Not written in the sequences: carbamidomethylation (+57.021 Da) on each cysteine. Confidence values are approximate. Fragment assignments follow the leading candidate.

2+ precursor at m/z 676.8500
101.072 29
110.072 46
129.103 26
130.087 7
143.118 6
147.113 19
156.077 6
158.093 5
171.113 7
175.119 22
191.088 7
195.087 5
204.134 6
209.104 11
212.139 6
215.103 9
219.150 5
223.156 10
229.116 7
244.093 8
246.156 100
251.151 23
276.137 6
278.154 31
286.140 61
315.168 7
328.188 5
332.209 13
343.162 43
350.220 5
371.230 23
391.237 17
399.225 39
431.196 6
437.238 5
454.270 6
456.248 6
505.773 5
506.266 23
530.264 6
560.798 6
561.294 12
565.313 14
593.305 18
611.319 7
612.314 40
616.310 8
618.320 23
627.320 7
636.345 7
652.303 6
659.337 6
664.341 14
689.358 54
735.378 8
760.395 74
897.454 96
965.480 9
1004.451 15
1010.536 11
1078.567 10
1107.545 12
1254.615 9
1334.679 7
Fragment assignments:
  246.156 y2
  897.454 y9
  760.395 y8
  689.358 y7
  110.072 H immonium
  343.162 b3
  101.072 Q immonium
  618.320 y6
  251.151 int LH
  175.119 y1
  593.305 b5
  664.341 b6
  565.313 a5
  561.294 y5
  1107.545 b11
  1010.536 y10
  209.104 int HA
  223.156 int LH-CO
  215.103 b2
  735.378 b7
  244.093 int DQ
  627.320 y12++
  315.168 a3
  636.345 a6
  560.798 y11-H2O++
  456.248 b4
  505.773 y10++
  158.093 y1-NH3
  437.238 b9-H2O++
Candidates: {"VDQLHAAGVTDAR": "very high, 99%"}
Formula: C56H93N19O20
Calculated mass: 1351.6844 Da
Precursor error: +0.8 ppm
Backbone bonds with an ion: 10 of 12
Organism: Streptomyces rimosus
Precursor neutral mass: 1351.685 Da
Residues whose order the peaks leave open: V9-D11

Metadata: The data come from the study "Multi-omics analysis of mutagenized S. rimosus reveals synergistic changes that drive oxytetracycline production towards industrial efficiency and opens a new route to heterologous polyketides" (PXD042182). In terms of species, the sample is from Streptomyces rimosus subsp. rimosus. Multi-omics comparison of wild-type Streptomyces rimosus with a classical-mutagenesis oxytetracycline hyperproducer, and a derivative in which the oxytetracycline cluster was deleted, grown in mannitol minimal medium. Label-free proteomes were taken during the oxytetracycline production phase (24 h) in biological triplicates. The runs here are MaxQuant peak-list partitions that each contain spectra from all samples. Recorded for this sample: material: cells. The enzyme used for digestion was trypsin. For these measurements the instrument was Q Exactive HF. These are deconvoluted peaks, so an ion of higher charge, the precursor included, can appear at its 1+ m/z.